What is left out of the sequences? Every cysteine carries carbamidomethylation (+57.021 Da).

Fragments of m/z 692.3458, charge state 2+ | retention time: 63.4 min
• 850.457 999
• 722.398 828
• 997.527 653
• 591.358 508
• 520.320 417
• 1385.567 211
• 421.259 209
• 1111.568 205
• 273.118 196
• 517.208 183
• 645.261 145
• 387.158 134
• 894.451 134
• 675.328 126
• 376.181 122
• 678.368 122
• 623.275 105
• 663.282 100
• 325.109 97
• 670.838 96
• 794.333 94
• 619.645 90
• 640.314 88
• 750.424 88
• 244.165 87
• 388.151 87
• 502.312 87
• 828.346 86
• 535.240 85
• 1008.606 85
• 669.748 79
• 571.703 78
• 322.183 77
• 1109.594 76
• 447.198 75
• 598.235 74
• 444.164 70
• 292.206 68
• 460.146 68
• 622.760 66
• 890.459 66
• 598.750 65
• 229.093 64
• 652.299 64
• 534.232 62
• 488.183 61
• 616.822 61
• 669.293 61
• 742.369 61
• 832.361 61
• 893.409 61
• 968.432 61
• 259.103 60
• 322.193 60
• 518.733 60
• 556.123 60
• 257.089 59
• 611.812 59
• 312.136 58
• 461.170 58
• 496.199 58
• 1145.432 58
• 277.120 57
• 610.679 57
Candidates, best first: {"SGQNFQMAVVFR": "99%"}
PTMs: none; Elemental formula: C61H94N18O17S; Precursor mass error: +0.4 ppm; Bond coverage: 8 of 11; Neutral mass: 1382.677 Da; Order taken from the database: S1-Q3, F11-R12
Interpreted peaks: 322.183 is y(2), 421.259 is y(3), 520.320 is y(4), 591.358 is y(5), 722.398 is y(6), 850.457 is y(7), 997.527 is y(8), 1111.568 is y(9), 273.118 is b(3), 387.158 is b(4), 534.232 is b(5), 502.312 is y(4)-H2O, 611.812 is y(10)-NH3++, 640.314 is y(11)-NH3++, 517.208 is b(5)-NH3, 645.261 is b(6)-NH3, 447.198 is GQNF internal

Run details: The proteins were cleaved with trypsin. The instrument used was timsTOF Pro.